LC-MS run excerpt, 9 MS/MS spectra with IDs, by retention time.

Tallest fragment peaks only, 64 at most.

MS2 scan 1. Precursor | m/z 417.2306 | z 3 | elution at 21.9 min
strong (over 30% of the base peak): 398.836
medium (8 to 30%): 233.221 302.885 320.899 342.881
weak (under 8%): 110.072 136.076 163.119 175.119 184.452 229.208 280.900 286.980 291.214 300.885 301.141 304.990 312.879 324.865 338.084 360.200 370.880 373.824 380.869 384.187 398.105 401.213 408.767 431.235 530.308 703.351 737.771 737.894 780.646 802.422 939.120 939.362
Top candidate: (itraq4)-GTGAVYRPER (confidence 90%)
Assigned peaks: Imm-Y = 136.076, y1 = 175.119, b3 = 360.200, y3-NH3 = 384.187, y3 = 401.213, b4 = 431.235, b5 = 530.308, y5-NH3 = 703.351, y6-NH3 = 802.422

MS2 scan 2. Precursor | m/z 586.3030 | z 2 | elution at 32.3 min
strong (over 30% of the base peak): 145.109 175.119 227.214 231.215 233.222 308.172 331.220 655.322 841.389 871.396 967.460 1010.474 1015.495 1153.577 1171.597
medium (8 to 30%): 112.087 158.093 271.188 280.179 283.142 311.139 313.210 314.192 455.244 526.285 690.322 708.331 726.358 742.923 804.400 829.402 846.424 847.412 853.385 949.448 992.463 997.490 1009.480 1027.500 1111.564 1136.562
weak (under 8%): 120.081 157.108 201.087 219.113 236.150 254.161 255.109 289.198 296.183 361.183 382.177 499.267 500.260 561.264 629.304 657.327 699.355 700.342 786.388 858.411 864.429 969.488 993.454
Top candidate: (itraq4)-YFAEADRR (confidence 99%)
Assigned peaks: Imm-R-NH3 = 112.087, Imm-F = 120.081, intact tag = 145.109, y1-H2O = 157.108, y1-NH3 = 158.093, y1 = 175.119, a1 = 280.179, b1 = 308.172, y2-H2O = 313.210, y2-NH3 = 314.192, y2 = 331.220, b2 = 455.244, y4-H2O = 499.267, y4-NH3 = 500.260, b3 = 526.285, y5-NH3 = 629.304, b4 = 655.322, y6-H2O = 699.355, y6-NH3 = 700.342, b5 = 726.358, b6 = 841.389, y7-H2O = 846.424, y7-NH3 = 847.412, y7 = 864.429, a7 = 969.488, b7 = 997.490, p = 1171.597

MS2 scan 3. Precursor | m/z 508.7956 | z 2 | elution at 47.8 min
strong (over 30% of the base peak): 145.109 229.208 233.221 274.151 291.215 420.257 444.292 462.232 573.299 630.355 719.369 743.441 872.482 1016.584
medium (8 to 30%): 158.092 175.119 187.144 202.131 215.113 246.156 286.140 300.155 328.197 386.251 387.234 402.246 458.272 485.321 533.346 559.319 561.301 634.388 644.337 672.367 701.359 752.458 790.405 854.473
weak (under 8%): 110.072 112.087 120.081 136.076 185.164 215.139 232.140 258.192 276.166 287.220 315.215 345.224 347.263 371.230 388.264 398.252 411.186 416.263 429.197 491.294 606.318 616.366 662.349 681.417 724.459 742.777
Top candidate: (itraq4)-EIADVIGR (confidence 99%)
Assigned peaks: Imm-R-NH3 = 112.087, intact tag = 145.109, y1-NH3 = 158.092, y1 = 175.119, y2-NH3 = 215.113, y2 = 232.140, a1 = 246.156, b1 = 274.151, internal-ADV = 286.140, internal-IAD = 300.155, y3-NH3 = 328.197, y3 = 345.224, b2 = 387.234, y4 = 444.292, b3 = 458.272, y5 = 559.319, b4 = 573.299, y6 = 630.355, b5 = 672.367, y7 = 743.441, p = 1016.584

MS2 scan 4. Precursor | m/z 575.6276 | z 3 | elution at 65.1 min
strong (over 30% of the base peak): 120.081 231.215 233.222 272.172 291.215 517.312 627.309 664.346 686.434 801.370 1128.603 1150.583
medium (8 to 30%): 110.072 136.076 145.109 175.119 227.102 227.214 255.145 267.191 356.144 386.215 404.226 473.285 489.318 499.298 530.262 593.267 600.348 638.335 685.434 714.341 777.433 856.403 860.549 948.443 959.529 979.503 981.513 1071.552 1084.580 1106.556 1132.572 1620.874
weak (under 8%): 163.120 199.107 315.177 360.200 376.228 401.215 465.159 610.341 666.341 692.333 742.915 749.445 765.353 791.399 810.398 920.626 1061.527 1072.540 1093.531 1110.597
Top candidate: (itraq4)-TGTLM(ox)LFSSPEEPR (confidence 99%)
Assigned peaks: Imm-F = 120.081, intact tag = 145.109, y1 = 175.119, internal-PE-CO = 199.107, internal-PE = 227.102, y2-NH3 = 255.145, y2 = 272.172, internal-PEE = 356.144, a3 = 376.228, b3-H2O = 386.215, y3 = 401.215, b3 = 404.226, a4 = 489.318, b4-H2O = 499.298, b4 = 517.312, y4 = 530.262, b5-CH4SO = 600.348, y5 = 627.309, b5 = 664.346, y6 = 714.341, b6 = 777.433, y7 = 801.370, y8 = 948.443, y9 = 1061.527

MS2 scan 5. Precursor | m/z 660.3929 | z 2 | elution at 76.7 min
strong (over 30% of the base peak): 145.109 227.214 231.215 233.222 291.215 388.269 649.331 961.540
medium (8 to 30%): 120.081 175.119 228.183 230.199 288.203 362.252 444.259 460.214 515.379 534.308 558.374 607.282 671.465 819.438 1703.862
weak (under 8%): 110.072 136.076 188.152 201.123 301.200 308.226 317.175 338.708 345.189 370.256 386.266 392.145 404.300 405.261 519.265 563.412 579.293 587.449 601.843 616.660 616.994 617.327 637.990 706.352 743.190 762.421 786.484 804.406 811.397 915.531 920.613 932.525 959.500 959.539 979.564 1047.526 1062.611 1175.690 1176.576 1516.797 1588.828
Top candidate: (itraq4)-LFEDIGLPK(itraq4) (confidence 99%)
Assigned peaks: Imm-F = 120.081, intact tag = 145.109, a1 = 230.199, y1 = 291.215, y2-H2O = 370.256, y2 = 388.269, internal-FED = 392.145, b2 = 405.261, b3 = 534.308, y4 = 558.374, b4 = 649.331, y5 = 671.465, b5 = 762.421, y6 = 786.484, b6 = 819.438, y7 = 915.531, b7 = 932.525, y8 = 1062.611

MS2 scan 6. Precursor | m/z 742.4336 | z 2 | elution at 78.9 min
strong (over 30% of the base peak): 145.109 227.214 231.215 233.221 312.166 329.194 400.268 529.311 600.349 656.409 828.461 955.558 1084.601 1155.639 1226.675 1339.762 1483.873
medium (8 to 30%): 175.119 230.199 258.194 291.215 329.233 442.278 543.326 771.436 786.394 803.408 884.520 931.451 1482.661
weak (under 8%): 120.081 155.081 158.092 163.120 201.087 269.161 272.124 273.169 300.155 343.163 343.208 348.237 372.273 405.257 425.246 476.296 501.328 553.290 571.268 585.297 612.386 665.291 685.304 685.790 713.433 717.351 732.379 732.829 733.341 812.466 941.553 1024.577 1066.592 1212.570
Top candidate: (itraq4)-LAAEALDITLPGR (confidence 99%)
Assigned peaks: intact tag = 145.109, internal-PG = 155.081, y1-NH3 = 158.092, y1 = 175.119, internal-AE = 201.087, a1 = 230.199, b1 = 258.194, internal-AAE = 272.124, internal-ALD = 300.155, y3-NH3 = 312.166, y3 = 329.194, b2 = 329.233, internal-AAEA = 343.163, a3 = 372.273, b3 = 400.268, y4 = 442.278, b4 = 529.311, y5 = 543.326, b5 = 600.349, y6 = 656.409, b6 = 713.433, y7 = 771.436, b7 = 828.461, y8 = 884.520, b8 = 941.553, y9 = 955.558, b9-H2O = 1024.577, y10-H2O = 1066.592, y10 = 1084.601, y11 = 1155.639, y12 = 1226.675, p = 1483.873

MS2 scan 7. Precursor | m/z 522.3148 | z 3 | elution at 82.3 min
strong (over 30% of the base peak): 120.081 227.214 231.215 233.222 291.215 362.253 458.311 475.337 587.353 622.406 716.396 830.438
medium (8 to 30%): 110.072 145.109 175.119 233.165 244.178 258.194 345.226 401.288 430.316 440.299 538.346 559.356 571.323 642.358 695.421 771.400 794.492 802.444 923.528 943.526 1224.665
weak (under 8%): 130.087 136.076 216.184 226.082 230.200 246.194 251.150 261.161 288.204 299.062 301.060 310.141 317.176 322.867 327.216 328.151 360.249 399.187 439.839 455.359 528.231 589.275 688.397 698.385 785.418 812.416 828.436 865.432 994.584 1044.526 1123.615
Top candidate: (itraq4)-LSLEENIFLAK(itraq4) (confidence 90%)
Assigned peaks: Imm-F = 120.081, intact tag = 145.109, a1 = 230.200, internal-IF-CO = 233.165, b1 = 258.194, internal-IF = 261.161, y1 = 291.215, b2-H2O = 327.216, b2 = 345.226, y2 = 362.253, a3 = 430.316, b3-H2O = 440.299, b3 = 458.311, y3 = 475.337, a4 = 559.356, b4 = 587.353, y4 = 622.406, a5 = 688.397, b5-H2O = 698.385, b5 = 716.396, a6 = 802.444, b6 = 830.438, b7 = 943.526

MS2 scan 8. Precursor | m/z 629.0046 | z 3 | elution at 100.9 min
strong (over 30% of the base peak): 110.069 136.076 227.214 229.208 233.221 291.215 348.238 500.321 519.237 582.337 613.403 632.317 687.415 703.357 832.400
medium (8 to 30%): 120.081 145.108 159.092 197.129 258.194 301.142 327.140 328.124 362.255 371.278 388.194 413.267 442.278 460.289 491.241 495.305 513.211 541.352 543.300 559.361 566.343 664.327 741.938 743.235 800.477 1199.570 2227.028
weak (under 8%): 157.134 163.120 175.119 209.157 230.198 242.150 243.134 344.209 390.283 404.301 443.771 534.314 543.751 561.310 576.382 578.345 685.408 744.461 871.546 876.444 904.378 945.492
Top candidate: (itraq4)-DAGMLAEITGTVSFGK(itraq4) (confidence 99%)
Assigned peaks: Imm-F = 120.081, intact tag = 145.108, y1 = 291.215, y2 = 348.238, b3 = 388.194, a4 = 491.241, y3 = 495.305, b4 = 519.237, y4 = 582.337, b5 = 632.317, b6 = 703.357, b7 = 832.400, b8 = 945.492

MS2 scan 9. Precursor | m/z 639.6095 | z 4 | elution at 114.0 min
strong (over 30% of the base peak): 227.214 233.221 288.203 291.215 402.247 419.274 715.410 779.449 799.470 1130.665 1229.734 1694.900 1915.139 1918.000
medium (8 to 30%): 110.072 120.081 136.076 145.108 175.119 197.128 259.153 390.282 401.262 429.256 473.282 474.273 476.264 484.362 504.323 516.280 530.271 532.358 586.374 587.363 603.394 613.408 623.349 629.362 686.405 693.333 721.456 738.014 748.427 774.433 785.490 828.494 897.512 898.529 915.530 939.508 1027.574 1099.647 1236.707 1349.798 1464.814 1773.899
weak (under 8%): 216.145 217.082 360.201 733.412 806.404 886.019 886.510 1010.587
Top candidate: (itraq4)-NTLLEISIAHLDTELSEIQK(itraq4) (confidence 99%)
Assigned peaks: Imm-H = 110.072, intact tag = 145.108, b1 = 259.153, y1 = 291.215, b2 = 360.201, y2-H2O = 401.262, y2-NH3 = 402.247, y2 = 419.274, b3 = 473.282, y3 = 532.358, b4 = 586.374, b5 = 715.410, y5 = 748.427, b13-H2O++ = 774.433, b6 = 828.494, b7-H2O = 897.512, b7 = 915.530, b16-NH3++ = 939.508, b8-H2O = 1010.587, b9 = 1099.647, b10 = 1236.707, b11 = 1349.798, b12 = 1464.814, b14 = 1694.900

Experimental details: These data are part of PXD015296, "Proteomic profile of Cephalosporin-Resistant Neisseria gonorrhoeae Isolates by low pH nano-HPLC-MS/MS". Taxon: Neisseria gonorrhoeae. The study compares the whole-cell proteomes of three extended-spectrum cephalosporin-resistant Neisseria gonorrhoeae clinical isolates with the susceptible reference strain ATCC 49226 to explore resistance mechanisms. All four strains were labelled with iTRAQ 4plex, mixed, and fractionated by high-pH reversed-phase chromatography before low-pH nano-LC-MS/MS. Conditions of this sample: material: cells; medium: GC agar; time: 20 h growth; extract: whole-cell lysate, tryptic peptides; itraq channels: reference strain ATCC 49226 (114) and three cephalosporin-resistant clinical isolates (115, 116, 117). The peptides come from proteins digested with trypsin. Acquisition was done on Q Exactive.